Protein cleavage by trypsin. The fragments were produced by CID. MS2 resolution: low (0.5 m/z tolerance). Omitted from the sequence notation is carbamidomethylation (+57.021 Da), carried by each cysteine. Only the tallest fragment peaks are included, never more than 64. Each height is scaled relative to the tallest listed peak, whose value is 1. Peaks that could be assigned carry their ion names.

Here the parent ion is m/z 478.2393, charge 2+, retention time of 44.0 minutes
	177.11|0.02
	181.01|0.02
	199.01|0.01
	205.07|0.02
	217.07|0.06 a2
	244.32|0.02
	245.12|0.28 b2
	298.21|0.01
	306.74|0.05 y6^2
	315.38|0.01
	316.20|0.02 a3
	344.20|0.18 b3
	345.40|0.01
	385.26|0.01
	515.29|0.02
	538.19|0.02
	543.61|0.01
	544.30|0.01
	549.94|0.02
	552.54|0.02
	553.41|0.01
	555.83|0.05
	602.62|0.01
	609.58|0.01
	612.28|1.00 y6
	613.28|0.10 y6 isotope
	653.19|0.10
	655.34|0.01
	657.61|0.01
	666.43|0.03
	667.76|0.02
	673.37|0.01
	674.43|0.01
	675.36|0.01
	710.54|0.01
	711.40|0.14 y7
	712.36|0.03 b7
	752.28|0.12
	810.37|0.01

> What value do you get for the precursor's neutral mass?
954.464 Da, obtained as 2 × (m/z − 1.00728).

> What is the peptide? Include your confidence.
DEVPAEAPK (confidence 99%)

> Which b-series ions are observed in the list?
b2, b3 and b7.